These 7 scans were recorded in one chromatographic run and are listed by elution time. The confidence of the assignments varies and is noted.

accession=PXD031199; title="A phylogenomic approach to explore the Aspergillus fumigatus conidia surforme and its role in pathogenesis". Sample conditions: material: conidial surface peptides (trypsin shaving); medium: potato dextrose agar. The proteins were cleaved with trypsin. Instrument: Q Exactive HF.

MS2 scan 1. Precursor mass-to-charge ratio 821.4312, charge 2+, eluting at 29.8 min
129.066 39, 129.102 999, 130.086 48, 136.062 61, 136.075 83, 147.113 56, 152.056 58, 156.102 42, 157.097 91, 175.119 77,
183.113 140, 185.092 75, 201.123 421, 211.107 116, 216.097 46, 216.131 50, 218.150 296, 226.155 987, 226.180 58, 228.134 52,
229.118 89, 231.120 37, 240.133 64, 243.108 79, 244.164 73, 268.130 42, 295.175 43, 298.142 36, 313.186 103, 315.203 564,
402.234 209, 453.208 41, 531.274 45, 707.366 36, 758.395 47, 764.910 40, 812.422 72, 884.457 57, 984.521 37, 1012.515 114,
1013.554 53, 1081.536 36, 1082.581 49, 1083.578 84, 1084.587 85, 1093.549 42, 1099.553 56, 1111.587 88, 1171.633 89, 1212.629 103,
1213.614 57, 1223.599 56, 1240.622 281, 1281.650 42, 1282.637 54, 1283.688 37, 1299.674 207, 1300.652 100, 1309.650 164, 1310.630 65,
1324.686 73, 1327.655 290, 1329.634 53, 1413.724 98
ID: EVGGQSAVRGAVESPKA (prob. 99%)
Ion assignments: 129.102: int. VG-CO, 226.155: int. PK, 315.203: y3, 201.123: a2, 218.150: y2, 1327.655: b14, 1240.622: b13, 402.234: y4, 1309.650: b14-H2O, 211.107: b2-H2O, 1012.515: b11, 313.186: int. SPK, 1212.629: a13, 1413.724: y15, 157.097: int. VG, 229.118: b2, 1171.633: y12, 1111.587: b12, 243.108: int. GGQ, 185.092: int. SP, 812.422: p-H2O 2+, 1310.630: b14-NH3, 884.457: b9, 1223.599: b13-NH3, 1013.554: y10, 228.134: int. GAV, 758.395: y8, 216.097: int. QS, 531.274: y5, 295.175: int. SPK-H2O, 268.130: b3-H2O, 453.208: b5-H2O, 129.066: int. GA, 984.521: a11, 707.366: y15 2+

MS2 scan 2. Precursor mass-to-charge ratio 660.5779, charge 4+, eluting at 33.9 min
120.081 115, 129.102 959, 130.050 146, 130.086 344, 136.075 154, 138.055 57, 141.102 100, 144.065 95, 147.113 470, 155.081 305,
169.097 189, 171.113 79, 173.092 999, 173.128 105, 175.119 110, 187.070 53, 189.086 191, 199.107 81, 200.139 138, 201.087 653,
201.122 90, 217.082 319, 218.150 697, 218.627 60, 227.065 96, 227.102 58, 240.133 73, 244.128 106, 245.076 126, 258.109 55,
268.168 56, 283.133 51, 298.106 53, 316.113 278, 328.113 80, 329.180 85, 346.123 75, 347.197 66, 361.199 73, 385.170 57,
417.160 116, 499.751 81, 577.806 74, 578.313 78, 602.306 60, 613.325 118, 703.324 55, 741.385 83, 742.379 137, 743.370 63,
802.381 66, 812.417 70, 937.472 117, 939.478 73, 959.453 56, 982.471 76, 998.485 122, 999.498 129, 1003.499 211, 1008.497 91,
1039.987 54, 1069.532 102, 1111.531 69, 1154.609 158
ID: AEDTPAVSRTEAGEAPVERAPSAEAK (prob. 90%)
Ion assignments: 173.092: a2, 129.102: y1-H2O, 218.150: y2, 201.087: b2, 147.113: y1, 130.086: y1-NH3, 217.082: int. DT, 316.113: b3, 189.086: int. DT-CO, 169.097: int. PA, 1154.609: y11, 200.139: y2-H2O, 245.076: int. ED, 613.325: y12 2+, 417.160: b4, 244.128: y5-H2O 2+, 141.102: int. PA-CO, 227.065: int. ED-H2O, 201.122: y2-NH3, 329.180: y3-H2O, 199.107: int. TP, 328.113: int. EDT-H2O, 171.113: int. AV, 346.123: int. EDT, 577.806: y11 2+, 812.417: y8-NH3, 1111.531: b22 2+, 347.197: y3, 602.306: y6, 385.170: int. DTPA, 258.109: int. EAG, 298.106: b3-H2O, 187.070: int. GE

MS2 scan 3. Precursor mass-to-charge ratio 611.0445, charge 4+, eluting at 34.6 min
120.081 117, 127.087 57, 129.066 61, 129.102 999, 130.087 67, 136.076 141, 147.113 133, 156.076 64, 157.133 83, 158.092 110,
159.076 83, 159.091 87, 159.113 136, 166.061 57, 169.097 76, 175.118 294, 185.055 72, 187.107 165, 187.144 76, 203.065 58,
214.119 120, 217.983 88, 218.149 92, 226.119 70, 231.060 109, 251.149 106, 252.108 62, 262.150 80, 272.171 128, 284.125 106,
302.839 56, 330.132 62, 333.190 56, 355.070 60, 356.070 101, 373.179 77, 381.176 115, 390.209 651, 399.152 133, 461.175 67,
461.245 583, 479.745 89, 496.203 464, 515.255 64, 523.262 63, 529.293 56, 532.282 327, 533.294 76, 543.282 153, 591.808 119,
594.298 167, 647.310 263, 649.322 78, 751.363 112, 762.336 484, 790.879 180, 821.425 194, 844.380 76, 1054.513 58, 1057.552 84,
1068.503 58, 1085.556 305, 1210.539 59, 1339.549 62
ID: KIEEATRGAEPPADDVDDAAGASR (prob. 90%)
Ion assignments: 390.209: y4, 461.245: y5, 762.336: y8, 496.203: int. PPADD, 532.282: y6, 1085.556: b10, 175.118: y1, 647.310: y7, 790.879: b15 2+, 543.282: b10 2+, 399.152: int. PADD, 591.808: b11 2+, 381.176: int. PPAD, 158.092: y1-NH3, 231.060: int. DD, 284.125: int. PAD, 159.076: int. AS, 262.150: y2, 373.179: y4-NH3, 844.380: y9-NH3, 169.097: int. PA, 515.255: y6-NH3, 129.066: int. GA, 203.065: int. DD-CO, 333.190: y3

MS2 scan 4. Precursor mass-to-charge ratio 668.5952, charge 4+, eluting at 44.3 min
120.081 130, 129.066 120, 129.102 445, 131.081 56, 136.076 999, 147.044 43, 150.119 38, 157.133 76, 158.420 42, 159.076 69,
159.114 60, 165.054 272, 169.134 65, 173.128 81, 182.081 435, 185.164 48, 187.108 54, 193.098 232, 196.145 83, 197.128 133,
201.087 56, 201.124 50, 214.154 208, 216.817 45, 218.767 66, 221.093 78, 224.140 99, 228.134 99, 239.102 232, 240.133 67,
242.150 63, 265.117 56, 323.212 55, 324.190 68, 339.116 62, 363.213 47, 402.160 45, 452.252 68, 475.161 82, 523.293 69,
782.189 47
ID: QLVQAQKSASVDEKTKSQLAEYGY (prob. 60%) / something else (prob. 40%)
Ion assignments: 136.076: imm. Y, 182.081: y1, 239.102: y2, 214.154: a2, 228.134: int. VQ, 224.140: b2-H2O, 221.093: y2-H2O, 159.076: int. SA, 523.293: b5-NH3, 324.190: b3-NH3, 452.252: b4-NH3, 242.150: b2, 159.114: int. SV-CO, 131.081: int. SA-CO, 201.087: int. AE, 323.212: b3-H2O, 187.108: int. SV, 402.160: y3

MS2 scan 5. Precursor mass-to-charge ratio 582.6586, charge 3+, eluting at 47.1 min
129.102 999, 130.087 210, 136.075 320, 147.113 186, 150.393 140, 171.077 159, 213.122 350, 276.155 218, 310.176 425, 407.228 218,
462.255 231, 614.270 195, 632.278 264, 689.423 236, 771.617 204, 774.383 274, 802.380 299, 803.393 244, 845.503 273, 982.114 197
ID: DMRQTVAVGVVKSVEK (prob. 90%)
Ion assignments: 129.102: y1-H2O, 802.380: b7, 845.503: y8, 632.278: b5, 689.423: y6, 462.255: y4, 276.155: y2, 130.087: y1-NH3, 614.270: b5-H2O, 147.113: y1

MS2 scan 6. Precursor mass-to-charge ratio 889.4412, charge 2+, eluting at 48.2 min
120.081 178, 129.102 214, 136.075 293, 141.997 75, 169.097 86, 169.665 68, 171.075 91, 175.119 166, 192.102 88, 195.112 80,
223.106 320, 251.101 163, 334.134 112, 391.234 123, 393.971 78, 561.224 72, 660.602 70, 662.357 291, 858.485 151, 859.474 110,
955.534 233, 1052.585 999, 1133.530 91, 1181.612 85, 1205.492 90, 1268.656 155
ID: SYTSASEPPPVPYINR (prob. 99%)
Ion assignments: 1052.585: y9, 223.106: a2, 136.075: imm. Y, 662.357: y5, 955.534: y8, 175.119: y1, 251.101: b2, 1268.656: y11, 858.485: y7, 391.234: int. PPPV, 334.134: b3-H2O, 1181.612: y10, 195.112: int. PP

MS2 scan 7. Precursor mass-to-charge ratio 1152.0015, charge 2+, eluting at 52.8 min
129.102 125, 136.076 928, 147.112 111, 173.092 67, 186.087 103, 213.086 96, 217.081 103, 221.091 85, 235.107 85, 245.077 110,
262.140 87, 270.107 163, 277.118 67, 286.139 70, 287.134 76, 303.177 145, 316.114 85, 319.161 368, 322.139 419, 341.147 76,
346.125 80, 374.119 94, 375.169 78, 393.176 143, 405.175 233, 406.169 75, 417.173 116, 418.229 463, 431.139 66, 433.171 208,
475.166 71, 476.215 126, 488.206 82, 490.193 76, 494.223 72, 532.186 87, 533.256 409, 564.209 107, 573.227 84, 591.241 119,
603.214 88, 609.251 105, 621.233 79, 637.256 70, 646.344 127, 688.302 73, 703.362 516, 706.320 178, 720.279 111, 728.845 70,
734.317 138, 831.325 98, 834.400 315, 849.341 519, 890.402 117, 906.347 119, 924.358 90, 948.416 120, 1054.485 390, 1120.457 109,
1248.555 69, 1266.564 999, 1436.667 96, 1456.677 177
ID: TGYATDEEGIPDGYMGLDVGDK (prob. 99%)
Ion assignments: 1266.564: y12, 136.076: imm. Y, 703.362: y7, 418.229: y4, 322.139: b3, 533.256: y5, 1054.485: y10, 319.161: y3, 834.400: y8, 433.171: int. PDGY, 270.107: int. PDG, 393.176: b4, 646.344: y6, 476.215: b5-H2O, 129.102: y1-H2O, 591.241: b6-H2O, 906.347: b9-H2O, 147.112: y1, 720.279: b7-H2O, 245.077: int. DE, 564.209: int. PDGYM, 609.251: b6, 217.081: int. TD, 1436.667: y14, 213.086: int. PD, 374.119: int. DEE, 924.358: b9, 262.140: y2, 221.091: int. GY, 316.114: int. EEG, 235.107: int. YA, 346.125: int. TDE, 621.233: int. PDGYMG, 375.169: b4-H2O, 494.223: b5, 475.166: int. TDEE, 286.139: int. GLD, 1248.555: y12-H2O, 173.092: int. AT, 431.139: int. DEEG